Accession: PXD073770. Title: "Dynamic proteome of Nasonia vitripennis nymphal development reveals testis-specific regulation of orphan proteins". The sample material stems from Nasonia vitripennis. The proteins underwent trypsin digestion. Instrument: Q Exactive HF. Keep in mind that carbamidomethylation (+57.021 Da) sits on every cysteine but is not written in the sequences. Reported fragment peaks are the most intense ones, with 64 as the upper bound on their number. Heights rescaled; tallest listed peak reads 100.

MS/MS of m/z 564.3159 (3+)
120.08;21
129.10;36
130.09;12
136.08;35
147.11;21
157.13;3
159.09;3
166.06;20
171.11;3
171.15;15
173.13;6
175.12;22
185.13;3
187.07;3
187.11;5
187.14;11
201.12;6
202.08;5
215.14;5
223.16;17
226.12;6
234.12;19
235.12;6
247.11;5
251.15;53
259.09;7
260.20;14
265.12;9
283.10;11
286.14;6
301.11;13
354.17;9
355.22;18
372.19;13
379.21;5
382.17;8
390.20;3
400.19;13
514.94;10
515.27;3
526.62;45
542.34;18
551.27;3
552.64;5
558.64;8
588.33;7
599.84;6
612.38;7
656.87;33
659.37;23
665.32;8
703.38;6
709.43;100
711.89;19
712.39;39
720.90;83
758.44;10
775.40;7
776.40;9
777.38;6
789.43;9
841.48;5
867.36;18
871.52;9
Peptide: LHQNDVAINELIRR [90%]
Bond coverage: 6 of 13
Measured neutral mass: 1689.926 Da
Order not shown by the fragments: V6-R13
Labelled peaks:
175.12 y1 +R
542.34 y9(2+)
599.84 y10(2+) +D
656.87 y11(2+) +N
720.90 y12(2+) +Q
789.43 y13(2+) +H
526.62 y13(3+)
251.15 b2 +LH
379.21 b3 +Q
711.89 y12-18(2+)
712.39 y12-17(2+)
223.16 a2
558.64 parent-17(3+)
286.14 internal-DVA